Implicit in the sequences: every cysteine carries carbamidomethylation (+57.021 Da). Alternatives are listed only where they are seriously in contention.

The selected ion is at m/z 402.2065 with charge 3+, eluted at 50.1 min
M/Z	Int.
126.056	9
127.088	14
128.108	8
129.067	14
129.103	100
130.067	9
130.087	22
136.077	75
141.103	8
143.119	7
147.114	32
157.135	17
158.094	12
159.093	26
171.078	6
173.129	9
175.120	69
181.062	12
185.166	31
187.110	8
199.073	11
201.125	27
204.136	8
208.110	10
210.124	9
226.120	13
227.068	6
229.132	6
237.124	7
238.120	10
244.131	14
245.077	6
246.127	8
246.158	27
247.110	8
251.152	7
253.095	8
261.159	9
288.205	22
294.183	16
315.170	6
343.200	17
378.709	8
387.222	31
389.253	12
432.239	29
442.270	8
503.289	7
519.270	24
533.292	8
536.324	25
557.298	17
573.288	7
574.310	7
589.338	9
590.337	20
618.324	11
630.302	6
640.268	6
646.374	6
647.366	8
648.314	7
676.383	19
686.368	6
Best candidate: KDVVDESWAR, near certain, 99%
Elemental formula: C52H81N15O18 | Explained intensity: 28% | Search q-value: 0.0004 | Precursor neutral mass: 1203.598 Da | Order not fixed by the main ion series: K1-D2
Fragment ions: 175.120 is y1, 246.158 is y2, 432.239 is y3, 519.270 is y4, 648.314 is y5, 244.131 is b2, 343.200 is b3, 442.270 is b4, 557.298 is b5, 158.094 is y1-NH3, 229.132 is y2-NH3, 208.110 is y3-NH3 2+, 630.302 is y5-H2O, 226.120 is b2-H2O, 159.093 is imm(W)

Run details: Biological source: Bombyx mori. The sample: material: whole animal; time: egg, freshly laid (white); stage: egg. For digestion, trypsin was used. Run on Orbitrap Exploris 480, fragmented with HCD.